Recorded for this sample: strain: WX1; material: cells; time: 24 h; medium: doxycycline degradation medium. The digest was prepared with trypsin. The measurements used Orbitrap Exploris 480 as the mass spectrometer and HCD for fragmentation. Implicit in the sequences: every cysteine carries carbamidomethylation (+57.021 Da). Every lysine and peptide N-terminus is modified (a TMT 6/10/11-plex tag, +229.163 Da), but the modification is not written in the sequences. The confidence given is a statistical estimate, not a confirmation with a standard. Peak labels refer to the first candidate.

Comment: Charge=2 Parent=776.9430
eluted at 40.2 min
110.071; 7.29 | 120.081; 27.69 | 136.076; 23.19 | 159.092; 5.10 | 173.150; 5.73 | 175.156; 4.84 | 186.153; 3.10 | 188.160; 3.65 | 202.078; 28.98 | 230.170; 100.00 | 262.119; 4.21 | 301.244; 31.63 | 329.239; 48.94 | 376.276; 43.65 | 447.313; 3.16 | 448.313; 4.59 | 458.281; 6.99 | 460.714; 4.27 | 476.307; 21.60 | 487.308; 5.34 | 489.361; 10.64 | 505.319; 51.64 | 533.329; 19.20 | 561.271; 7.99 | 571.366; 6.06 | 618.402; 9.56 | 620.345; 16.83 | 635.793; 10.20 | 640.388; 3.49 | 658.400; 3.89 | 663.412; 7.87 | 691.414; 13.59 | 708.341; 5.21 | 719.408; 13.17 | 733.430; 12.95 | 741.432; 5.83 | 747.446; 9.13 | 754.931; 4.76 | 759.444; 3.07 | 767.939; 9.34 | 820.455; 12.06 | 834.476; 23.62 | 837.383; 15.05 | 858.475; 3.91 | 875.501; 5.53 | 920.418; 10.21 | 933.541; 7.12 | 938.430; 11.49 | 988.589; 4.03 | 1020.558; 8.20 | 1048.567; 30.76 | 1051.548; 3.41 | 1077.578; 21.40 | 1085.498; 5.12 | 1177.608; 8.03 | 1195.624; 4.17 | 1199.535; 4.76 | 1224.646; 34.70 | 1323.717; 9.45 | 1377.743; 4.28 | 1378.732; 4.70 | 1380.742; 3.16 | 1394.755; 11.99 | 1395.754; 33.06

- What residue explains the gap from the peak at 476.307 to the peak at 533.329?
  The separation is 57.022, consistent with glycine (G) at residue mass 57.021.

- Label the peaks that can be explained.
    120.08 immonium F
  159.09 immonium W
  230.17 tag ion
  301.24 a1
  329.24 b1
  376.28 y1
  448.31 a2
  476.31 b2
  487.31 y2-H2O
  505.32 y2
  533.33 b3
  620.35 y3
  691.41 a4
  719.41 b4
  733.43 y4
  767.94 precursor-H2O^2
  820.46 b5
  834.48 y5
  933.54 b6
  1020.56 y6
  1048.57 b7
  1077.58 y7
  1177.61 b8
  1224.65 y8

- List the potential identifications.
  VFGWTLDEK
Chance of being right: 0.99
Lower-ranked matches: none close